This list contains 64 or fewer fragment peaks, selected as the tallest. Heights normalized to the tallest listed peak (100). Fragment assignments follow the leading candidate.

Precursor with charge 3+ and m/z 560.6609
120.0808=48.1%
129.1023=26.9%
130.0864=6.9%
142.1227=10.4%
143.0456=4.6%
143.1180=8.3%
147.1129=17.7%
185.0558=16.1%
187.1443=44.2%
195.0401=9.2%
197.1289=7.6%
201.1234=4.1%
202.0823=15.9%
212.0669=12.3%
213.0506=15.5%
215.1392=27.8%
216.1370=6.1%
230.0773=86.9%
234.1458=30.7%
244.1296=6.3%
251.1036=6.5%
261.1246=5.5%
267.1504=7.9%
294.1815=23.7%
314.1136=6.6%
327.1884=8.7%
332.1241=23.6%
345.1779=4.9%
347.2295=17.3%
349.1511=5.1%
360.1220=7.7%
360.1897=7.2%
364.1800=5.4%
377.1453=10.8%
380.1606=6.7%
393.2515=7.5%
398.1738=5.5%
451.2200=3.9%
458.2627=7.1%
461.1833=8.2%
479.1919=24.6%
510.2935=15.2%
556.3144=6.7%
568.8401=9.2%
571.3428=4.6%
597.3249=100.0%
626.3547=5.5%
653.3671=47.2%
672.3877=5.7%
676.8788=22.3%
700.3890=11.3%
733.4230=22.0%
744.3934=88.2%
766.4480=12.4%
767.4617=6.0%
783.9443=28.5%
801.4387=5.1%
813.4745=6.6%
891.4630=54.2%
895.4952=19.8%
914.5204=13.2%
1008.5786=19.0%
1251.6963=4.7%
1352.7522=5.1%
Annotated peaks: {"147.11": "y1", "294.18": "y2", "393.25": "y3", "197.13": "y3 2+", "556.31": "y4", "653.37": "y5", "327.19": "y5 2+", "766.45": "y6", "895.50": "y7", "1008.58": "y8", "568.84": "y9 2+", "1251.70": "y10", "626.35": "y10 2+", "1352.75": "y11", "676.88": "y11 2+", "733.42": "y12 2+", "783.94": "y13 2+", "215.14": "b2", "672.39": "b6", "914.52": "b8", "129.10": "y1-H2O", "130.09": "y1-NH3", "767.46": "b7-H2O", "187.14": "a2", "345.18": "TDK internal", "360.19": "PYV internal", "458.26": "ITDK internal", "120.08": "imm. F"}
Potential peptides: {"ITITDKLEIPYVFK": 0.99}
Bond coverage: 13 of 13 | Protein: 3-deoxy-8-phosphooctulonate synthase (Celly_2269, F0RG98) | Organism: Cellulophaga lytica | Neutral mass: 1678.961 Da | Cleavage: one end was not made by the enzyme

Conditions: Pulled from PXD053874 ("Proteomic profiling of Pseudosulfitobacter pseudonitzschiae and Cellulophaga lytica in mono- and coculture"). The study's record names Cellulophaga lytica and Pseudosulfitobacter pseudonitzschiae. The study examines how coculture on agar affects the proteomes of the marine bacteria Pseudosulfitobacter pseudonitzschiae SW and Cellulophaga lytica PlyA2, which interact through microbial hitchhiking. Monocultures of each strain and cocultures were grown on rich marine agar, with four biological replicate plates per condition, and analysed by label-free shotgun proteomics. Sample details: material: cells from agar colonies; medium: RMAR agar (1.2% agar). Enzyme used for proteolysis: trypsin. Tandem mass spectra were obtained on Orbitrap Exploris 480 by means of HCD fragmentation.